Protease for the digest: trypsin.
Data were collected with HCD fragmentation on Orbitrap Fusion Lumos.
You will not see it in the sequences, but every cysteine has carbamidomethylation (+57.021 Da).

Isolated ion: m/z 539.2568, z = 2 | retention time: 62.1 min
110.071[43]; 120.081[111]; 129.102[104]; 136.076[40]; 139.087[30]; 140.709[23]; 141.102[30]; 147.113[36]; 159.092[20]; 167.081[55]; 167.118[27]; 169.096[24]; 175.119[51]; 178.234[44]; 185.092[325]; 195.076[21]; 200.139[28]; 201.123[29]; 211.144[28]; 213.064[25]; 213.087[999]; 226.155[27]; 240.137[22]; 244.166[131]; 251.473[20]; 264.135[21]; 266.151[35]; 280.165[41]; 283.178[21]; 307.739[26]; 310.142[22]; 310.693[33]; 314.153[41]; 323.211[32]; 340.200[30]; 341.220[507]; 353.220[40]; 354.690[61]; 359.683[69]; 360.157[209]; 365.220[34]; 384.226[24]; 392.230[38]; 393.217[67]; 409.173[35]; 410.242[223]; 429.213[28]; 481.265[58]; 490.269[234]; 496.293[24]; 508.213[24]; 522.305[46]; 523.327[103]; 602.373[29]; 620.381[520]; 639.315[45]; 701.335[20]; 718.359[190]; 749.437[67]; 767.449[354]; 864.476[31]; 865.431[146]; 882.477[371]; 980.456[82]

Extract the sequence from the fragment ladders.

A neutral mass of 1076.499 Da follows from the precursor at m/z 539.2568 with charge 2+.

Series: y; read from: C-terminus; start: water plus a proton (19.018):
y1 147.113: +128.095 = K
y2 244.166: +97.053 = P
y3 341.220: +97.054 = P
y4 508.213: +166.993 = S(+79.97)
y6 718.359: +210.146 = a gap consistent with L/I + P
y7 865.431: +147.072 = F
y8 980.456: +115.025 = D
From the last y ion to the whole peptide (MH+): 97.05 = P

b series | from N-terminus | start H+ (1.007):
b2 213.087: +212.080 = a gap consistent with D + P
b3 360.157: +147.070 = F

What the steps support is PDF(210.146 Da)S[Phospho]PPK; they leave the rest open.

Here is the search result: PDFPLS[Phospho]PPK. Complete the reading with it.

PL weighs 210.137, for the gap of 210.146.
Peptide mass: 1076.494 Da (calculated).

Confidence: 99%
Assigned peaks: 147.113 -> y1; 244.166 -> y2; 341.220 -> y3; 508.213 -> y4; 718.359 -> y6; 359.683 -> y6^2+; 865.431 -> y7; 980.456 -> y8; 213.087 -> b2; 360.157 -> b3; 129.102 -> y1-H2O; 226.155 -> y2-H2O; 323.211 -> y3-H2O; 410.242 -> y4-H3PO4; 523.327 -> y5-H3PO4; 620.381 -> y6-H3PO4; 701.335 -> y6-NH3; 310.693 -> y6-H3PO4^2+; 767.449 -> y7-H3PO4; 384.226 -> y7-H3PO4^2+; 882.477 -> y8-H3PO4; 195.076 -> b2-H2O; 639.315 -> b6-H3PO4; 185.092 -> a2; 490.269 -> parent-H3PO4^2+; 211.144 -> internal PL; 120.081 -> immonium F